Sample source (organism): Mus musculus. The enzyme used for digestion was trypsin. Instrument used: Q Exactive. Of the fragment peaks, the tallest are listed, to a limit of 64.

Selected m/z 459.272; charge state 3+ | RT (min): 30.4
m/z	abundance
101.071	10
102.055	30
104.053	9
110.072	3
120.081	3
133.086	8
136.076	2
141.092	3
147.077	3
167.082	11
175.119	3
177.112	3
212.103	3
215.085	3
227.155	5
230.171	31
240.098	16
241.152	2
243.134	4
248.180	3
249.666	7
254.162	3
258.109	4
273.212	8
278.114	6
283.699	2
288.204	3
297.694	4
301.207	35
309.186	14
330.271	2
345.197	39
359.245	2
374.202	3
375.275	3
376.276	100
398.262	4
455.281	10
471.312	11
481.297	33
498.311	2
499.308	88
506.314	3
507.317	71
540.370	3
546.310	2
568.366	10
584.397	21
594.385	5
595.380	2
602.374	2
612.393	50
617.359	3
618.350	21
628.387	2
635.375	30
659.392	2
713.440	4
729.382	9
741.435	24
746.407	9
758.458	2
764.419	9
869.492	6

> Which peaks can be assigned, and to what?
mz,ion
101.071,Imm-Q
102.055,Imm-E
104.053,Imm-M
230.171,intact tag
240.098,internal EQ-H2O
243.134,internal IE
254.162,y2++
258.109,internal EQ
273.212,a1+
301.207,b1+
359.245,y1-NH3+
374.202,y4-NH3++
376.276,y1+
398.262,b2+
471.312,a3+
481.297,b3-H2O+
499.308,b3+
507.317,y2+
584.397,a4+
594.385,b4-H2O+
612.393,b4+
618.350,y3-NH3+
635.375,y3+
713.440,a5+
741.435,b5+
746.407,y4-H2O+
764.419,y4+
869.492,b6+

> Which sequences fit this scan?
(tmt)-APTIEQMK(tmt) [0.99]

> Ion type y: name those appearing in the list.
y1, y2, y3 and y4.